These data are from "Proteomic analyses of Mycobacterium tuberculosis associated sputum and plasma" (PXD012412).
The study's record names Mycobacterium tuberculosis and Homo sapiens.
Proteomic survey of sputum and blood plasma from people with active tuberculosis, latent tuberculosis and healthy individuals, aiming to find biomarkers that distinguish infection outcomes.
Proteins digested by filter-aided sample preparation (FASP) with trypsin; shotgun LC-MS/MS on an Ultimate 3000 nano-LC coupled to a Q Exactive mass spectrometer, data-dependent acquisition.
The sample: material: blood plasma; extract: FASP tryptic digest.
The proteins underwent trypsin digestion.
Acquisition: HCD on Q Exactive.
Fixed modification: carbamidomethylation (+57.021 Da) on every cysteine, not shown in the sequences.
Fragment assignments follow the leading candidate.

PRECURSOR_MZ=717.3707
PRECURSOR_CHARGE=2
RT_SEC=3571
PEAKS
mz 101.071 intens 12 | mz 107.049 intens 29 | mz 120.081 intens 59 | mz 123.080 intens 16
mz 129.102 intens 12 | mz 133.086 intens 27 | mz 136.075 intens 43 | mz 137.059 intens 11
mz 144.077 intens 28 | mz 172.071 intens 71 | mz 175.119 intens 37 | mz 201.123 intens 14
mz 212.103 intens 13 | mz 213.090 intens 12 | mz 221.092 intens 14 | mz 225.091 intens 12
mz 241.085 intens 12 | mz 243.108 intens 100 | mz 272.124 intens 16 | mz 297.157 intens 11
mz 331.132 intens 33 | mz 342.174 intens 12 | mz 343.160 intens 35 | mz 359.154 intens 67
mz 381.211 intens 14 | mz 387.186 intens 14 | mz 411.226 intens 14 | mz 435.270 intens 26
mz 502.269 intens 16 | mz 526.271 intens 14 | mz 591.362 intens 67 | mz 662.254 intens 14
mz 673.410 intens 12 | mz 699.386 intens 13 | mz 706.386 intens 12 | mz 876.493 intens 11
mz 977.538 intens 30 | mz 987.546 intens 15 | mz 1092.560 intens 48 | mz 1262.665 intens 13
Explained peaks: 101.071 [imm. Q], 120.081 [imm. F], 144.077 [a(1)], 172.071 [b(1)], 175.119 [y(1)], 243.108 [b(2)], 272.124 [VDG internal], 342.174 [b(3)], 343.160 [AVDG internal], 387.186 [AVDT internal], 435.270 [y(3)], 591.362 [y(5)], 706.386 [y(6)], 876.493 [y(8)], 977.538 [y(9)], 1092.560 [y(10)], 1262.665 [y(12)]
Top hit: [+43.0058]-QAVDTAVDGVFIR
Certainty: 90%
Modifications: carbamylation on the N-terminus; Calculated monoisotopic mass: 1432.7310 Da; Error: -2.9 ppm; Matched intensity: 57%; Protein's organism: Homo sapiens; Measured neutral mass: 1432.727 Da